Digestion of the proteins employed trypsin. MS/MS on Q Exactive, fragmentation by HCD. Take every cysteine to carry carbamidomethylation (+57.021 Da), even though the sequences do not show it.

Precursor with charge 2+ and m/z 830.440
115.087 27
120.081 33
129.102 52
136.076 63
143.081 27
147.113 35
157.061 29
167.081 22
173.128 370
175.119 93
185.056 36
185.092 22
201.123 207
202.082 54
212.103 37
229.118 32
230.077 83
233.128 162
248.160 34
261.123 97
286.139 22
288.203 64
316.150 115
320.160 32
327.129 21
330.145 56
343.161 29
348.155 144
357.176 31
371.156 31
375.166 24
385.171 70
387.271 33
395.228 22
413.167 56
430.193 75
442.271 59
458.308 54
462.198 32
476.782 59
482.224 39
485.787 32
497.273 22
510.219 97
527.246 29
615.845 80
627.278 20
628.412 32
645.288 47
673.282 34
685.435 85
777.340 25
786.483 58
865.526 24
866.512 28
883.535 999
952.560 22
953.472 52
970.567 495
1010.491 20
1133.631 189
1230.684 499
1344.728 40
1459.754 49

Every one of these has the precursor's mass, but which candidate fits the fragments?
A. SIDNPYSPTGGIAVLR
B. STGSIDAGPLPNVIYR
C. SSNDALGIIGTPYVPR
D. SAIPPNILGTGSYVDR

Selected: A, SIDNPYSPTGGIAVLR. Matching the b and y ions to the spectrum gives 21 for A, 1 for B, 2 for C and 1 for D.

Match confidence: 0.99
Peaks accounted for: imm. Y = 136.076, int(SP-H2O) = 167.081, a2 = 173.128, y1 = 175.119, int(SP) = 185.092, b2 = 201.123, int(DN-CO) = 202.082, int(NP) = 212.103, int(ID) = 229.118, int(DN) = 230.077, int(PY-CO) = 233.128, int(PY) = 261.123, int(SPT) = 286.139, y2 = 288.203, b3 = 316.150, int(DNP) = 327.129, int(PYS-H2O) = 330.145, int(IDN) = 343.161, int(PYS) = 348.155, int(NPY) = 375.166, y3 = 387.271, b4-NH3 = 413.167, b4 = 430.193, y9++ = 442.271, y4 = 458.308, int(NPYS) = 462.198, y10-H2O++ = 476.782, y10++ = 485.787, int(PTGGIA) = 497.273, b5-NH3 = 510.219, b5 = 527.246, y12++ = 615.845, y6 = 628.412, b6-NH3 = 673.282, y7 = 685.435, b7 = 777.340, y8 = 786.483, y9-H2O = 865.526, y9-NH3 = 866.512, y9 = 883.535, y10-H2O = 952.560, y10 = 970.567, y11 = 1133.631, y12 = 1230.684, y13 = 1344.728, y14 = 1459.754